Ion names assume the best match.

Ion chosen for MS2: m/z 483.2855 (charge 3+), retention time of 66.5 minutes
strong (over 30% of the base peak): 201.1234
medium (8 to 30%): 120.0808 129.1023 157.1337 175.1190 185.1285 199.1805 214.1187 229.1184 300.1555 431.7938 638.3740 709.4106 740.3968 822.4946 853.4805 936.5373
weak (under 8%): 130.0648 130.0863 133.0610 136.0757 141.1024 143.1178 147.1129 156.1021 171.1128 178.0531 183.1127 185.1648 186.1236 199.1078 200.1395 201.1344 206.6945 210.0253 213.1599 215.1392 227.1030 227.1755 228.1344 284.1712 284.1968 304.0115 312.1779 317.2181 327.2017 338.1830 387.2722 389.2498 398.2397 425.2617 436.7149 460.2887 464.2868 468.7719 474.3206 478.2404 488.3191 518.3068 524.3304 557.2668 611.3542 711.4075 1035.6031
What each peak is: y1 +R = 175.1190 | y2 +H = 312.1779 | y3 +L = 425.2617 | y4 +V = 524.3304 | y5 +N = 638.3740 | y6 +A = 709.4106 | y7 +L = 822.4946 | y8 +N = 936.5373 | y8^2 = 468.7719 | y9 +V = 1035.6031 | y9^2 = 518.3068 | b2 +DI = 229.1184 | b3 +A = 300.1555 | a2 = 201.1234 | int(IA-CO) = 157.1337 | int(IA) = 185.1285 | int(LV-CO) = 185.1648 | int(VN-CO) = 186.1236 | int(NL-CO) = 200.1395 | int(LV) = 213.1599 | int(VN) = 214.1187 | int(NL) = 228.1344 | int(ALV) = 284.1968 | int(LVN) = 327.2017 | int(ALVN) = 398.2397
Best candidate: DIALVNLANVLHR
Assignment confidence: 99%
Formula: C64H110N20O18 | Calculated mass: 1446.8307 Da | Mass error: +2.7 ppm | Source protein: Tetratricopeptide repeat protein 17 (TTC17, Q96AE7) | Organism: Homo sapiens | Stretches of unproven order: D1-I2
Further peaks fit a co-eluting peptide: ILEFFGLK (2+, m/z 483.79): y1 = 147.1129 | b2 = 227.1755 | y3 = 317.2181 | y4 = 464.2868 | y5 = 611.3542 | y6 = 740.3968 | y7 = 853.4805

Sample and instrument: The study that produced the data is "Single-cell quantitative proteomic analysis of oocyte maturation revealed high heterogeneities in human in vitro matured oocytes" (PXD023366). Species: Homo sapiens. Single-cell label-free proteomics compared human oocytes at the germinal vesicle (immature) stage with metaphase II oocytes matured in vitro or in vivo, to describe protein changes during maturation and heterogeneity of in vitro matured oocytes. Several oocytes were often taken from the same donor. Single oocytes lysed in RapiGest, reduced with DTT, alkylated with iodoacetamide, digested with trypsin, desalted on StageTips; label-free LC-MS/MS on a Q Exactive HF. Recorded for this sample: material: oocyte (single cell); time: metaphase II; treatment: in vivo maturation. Proteins were cut into peptides with trypsin. Instrument: Q Exactive HF (fragmentation by HCD).